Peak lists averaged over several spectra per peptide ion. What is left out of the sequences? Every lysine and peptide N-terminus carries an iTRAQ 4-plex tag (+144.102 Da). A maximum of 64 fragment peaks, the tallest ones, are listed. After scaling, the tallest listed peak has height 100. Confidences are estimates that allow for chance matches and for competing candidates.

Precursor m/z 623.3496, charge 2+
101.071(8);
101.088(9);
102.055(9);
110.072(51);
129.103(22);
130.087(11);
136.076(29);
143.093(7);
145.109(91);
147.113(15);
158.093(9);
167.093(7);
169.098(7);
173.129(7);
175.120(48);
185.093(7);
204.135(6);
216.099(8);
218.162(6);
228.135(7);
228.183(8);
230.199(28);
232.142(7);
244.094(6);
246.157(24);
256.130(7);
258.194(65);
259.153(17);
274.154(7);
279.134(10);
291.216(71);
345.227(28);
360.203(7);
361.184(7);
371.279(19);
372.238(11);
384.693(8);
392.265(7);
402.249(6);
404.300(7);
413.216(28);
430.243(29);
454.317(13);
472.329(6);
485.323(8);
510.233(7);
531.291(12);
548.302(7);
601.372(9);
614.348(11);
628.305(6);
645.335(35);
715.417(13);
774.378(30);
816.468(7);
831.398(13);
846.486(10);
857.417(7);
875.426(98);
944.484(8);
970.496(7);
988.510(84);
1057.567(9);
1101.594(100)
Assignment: LITENTPSAR
Conf.: near certain, 99%
Lower-ranked matches: none
Elemental formula: C50[13C]3H92N15[15N]O18; Calculated mass: 1244.6847 Da; Cleavages seen: 8 of 9
Labelled peaks:
101.071(8) unknown;
101.088(9) unknown;
102.055(9) immonium E;
110.072(51) unknown;
129.103(22) unknown;
130.087(11) unknown;
136.076(29) unknown;
143.093(7) unknown;
145.109(91) intact tag;
147.113(15) unknown;
158.093(9) y1-NH3;
167.093(7) unknown;
169.098(7) unknown;
173.129(7) unknown;
175.120(48) y1;
185.093(7) int PS;
204.135(6) unknown;
216.099(8) int NT;
218.162(6) unknown;
228.135(7) unknown;
228.183(8) unknown;
230.199(28) a1;
232.142(7) unknown;
244.094(6) int EN;
246.157(24) y2;
256.130(7) int PSA;
258.194(65) b1;
259.153(17) unknown;
274.154(7) unknown;
279.134(10) unknown;
291.216(71) unknown;
345.227(28) unknown;
360.203(7) unknown;
361.184(7) unknown;
371.279(19) b2;
372.238(11) unknown;
384.693(8) unknown;
392.265(7) unknown;
402.249(6) unknown;
404.300(7) unknown;
413.216(28) y4-NH3;
430.243(29) y4;
454.317(13) b3-H2O;
472.329(6) b3;
485.323(8) unknown;
510.233(7) unknown;
531.291(12) y5;
548.302(7) unknown;
601.372(9) b4;
614.348(11) precursor-H2O++;
628.305(6) y6-NH3;
645.335(35) y6;
715.417(13) b5;
774.378(30) y7;
816.468(7) b6;
831.398(13) unknown;
846.486(10) unknown;
857.417(7) y8-H2O;
875.426(98) y8;
944.484(8) unknown;
970.496(7) y9-H2O;
988.510(84) y9;
1057.567(9) unknown;
1101.594(100) unknown

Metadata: Origin (species): Plasmodium falciparum. Precursors were fragmented using HCD.